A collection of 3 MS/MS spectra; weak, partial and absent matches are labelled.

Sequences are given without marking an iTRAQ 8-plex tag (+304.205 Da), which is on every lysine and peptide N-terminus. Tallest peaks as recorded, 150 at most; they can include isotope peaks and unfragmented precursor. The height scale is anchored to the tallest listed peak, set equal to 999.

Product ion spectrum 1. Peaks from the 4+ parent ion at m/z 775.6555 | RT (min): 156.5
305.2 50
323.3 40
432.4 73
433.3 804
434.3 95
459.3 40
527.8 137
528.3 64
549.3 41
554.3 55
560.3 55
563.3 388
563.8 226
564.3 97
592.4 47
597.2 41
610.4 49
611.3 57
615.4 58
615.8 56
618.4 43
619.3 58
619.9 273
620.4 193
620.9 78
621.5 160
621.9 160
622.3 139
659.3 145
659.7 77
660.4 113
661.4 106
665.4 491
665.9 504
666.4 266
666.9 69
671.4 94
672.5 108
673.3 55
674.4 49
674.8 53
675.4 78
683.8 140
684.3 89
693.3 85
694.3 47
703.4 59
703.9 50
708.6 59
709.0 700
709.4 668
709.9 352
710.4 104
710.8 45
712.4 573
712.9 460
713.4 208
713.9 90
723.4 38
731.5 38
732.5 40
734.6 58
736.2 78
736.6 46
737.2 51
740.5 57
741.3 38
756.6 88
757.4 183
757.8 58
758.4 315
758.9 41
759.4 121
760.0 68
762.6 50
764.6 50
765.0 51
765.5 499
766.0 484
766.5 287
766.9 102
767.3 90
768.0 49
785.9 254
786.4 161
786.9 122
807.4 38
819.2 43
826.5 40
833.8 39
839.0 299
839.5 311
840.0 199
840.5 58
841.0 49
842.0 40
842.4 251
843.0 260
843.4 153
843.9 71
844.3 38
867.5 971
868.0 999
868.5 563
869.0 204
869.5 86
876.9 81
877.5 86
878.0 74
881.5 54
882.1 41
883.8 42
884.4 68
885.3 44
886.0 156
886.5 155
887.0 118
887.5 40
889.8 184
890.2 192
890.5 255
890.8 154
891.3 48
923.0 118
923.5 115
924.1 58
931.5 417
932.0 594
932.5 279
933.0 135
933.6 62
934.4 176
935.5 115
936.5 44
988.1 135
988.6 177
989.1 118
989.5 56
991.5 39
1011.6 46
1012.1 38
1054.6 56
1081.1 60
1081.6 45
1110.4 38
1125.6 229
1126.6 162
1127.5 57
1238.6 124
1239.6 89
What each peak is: b1 at 433.3, b1+i at 434.3, y4 at 459.3, y18^3 at 659.3, y12^2 at 665.4, y13^2 at 709.0, y14^2 at 765.5, y15^2 at 839.0, b12^2 at 842.4, y16^2 at 867.5, b13^2 at 886.0, y8-H2O at 890.5, y17^2 at 931.5, b14^2 at 934.4, y18^2 at 988.1, b6 at 1054.6, b7 at 1125.6, b7+i at 1126.6, b8 at 1238.6, b8+i at 1239.6
Candidates: {"QPDFM[Oxidation]DALQGFLSPLNPAHQLGNLR": "90%"}
Formula: C131[13C]7H215N38[15N]O40S | Monoisotopic mass: 3098.5914 Da | Mass error: +0.5 ppm

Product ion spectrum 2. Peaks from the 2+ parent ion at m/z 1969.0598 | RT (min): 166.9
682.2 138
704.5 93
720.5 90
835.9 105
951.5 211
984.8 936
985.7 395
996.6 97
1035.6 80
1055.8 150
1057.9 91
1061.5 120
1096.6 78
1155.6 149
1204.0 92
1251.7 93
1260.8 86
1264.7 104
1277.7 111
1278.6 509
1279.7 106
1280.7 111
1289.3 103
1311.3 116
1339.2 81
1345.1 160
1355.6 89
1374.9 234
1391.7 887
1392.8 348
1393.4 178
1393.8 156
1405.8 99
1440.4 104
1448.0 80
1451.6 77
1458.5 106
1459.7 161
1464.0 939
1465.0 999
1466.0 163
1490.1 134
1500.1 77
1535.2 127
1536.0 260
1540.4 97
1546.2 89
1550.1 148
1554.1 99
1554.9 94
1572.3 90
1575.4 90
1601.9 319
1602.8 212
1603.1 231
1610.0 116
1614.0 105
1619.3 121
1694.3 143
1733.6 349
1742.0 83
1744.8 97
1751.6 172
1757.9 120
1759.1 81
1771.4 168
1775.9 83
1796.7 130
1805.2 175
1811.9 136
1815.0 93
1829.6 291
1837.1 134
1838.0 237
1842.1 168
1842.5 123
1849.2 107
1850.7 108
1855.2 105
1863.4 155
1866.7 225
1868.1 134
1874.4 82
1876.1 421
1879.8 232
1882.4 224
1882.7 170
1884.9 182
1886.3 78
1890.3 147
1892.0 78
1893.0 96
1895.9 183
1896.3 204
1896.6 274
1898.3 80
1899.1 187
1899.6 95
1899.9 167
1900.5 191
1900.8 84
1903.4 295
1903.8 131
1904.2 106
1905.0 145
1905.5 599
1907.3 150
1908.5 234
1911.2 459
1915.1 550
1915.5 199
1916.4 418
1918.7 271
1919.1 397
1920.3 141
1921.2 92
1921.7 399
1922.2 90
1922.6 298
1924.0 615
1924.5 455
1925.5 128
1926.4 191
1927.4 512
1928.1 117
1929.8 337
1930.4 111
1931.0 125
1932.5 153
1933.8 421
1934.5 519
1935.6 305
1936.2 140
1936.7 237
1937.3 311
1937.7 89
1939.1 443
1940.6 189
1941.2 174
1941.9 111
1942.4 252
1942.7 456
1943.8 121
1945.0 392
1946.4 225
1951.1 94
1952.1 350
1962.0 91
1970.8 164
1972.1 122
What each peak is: b6 at 951.5, y6 at 984.8, y6+i at 985.7, y7 at 1055.8, b7-H2O at 1061.5, b9 at 1278.6, b9+i at 1279.7, b10 at 1391.7, b10+i at 1392.8, y11 at 1464.0, y11+i at 1465.0, b12 at 1601.9, b12+i at 1602.8, y15 at 1939.1
Candidates: {"TEADTEQQALPLPDLAEQFAPPDVAPPLLIK isolated at M+1": "55%"}

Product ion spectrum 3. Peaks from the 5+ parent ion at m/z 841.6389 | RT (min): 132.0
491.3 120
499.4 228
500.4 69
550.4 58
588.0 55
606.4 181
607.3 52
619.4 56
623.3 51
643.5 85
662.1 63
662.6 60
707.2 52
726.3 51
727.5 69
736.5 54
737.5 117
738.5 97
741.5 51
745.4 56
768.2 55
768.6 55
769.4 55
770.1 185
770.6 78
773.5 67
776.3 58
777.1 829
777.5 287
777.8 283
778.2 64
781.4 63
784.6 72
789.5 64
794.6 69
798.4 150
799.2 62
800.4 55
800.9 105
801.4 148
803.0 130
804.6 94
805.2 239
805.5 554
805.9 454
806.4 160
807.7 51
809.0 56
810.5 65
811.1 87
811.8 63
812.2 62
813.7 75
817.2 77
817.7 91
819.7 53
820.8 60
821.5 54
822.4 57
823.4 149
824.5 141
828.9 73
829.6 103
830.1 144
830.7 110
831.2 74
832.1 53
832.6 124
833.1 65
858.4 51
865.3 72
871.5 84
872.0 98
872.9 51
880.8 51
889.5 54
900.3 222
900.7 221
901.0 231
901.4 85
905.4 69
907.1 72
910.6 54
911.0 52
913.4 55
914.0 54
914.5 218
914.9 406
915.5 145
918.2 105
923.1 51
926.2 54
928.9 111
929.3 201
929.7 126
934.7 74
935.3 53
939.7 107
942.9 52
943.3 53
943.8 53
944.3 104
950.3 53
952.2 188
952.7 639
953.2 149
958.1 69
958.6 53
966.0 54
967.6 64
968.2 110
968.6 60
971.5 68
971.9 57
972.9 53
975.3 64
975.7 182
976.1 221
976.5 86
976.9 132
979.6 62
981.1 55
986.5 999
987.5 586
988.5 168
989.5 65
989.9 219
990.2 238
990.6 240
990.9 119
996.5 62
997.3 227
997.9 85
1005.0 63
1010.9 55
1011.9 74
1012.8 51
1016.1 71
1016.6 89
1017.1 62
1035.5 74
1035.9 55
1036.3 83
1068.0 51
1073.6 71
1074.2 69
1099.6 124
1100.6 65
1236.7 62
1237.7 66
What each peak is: no ion series assigned
Candidates: none found

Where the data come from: The biological material was derived from Mus musculus. Recorded for this sample: strain: Ht22; material: cells; extract: PI3K p85 immunoprecipitate; mixed channels: astrocyte conditioned media x3, cell-free media x3, blocking-peptide negative control. Proteins were digested with trypsin. Instrument = Orbitrap Fusion; fragmentation = CID. Fragment tolerance: 0.5 m/z.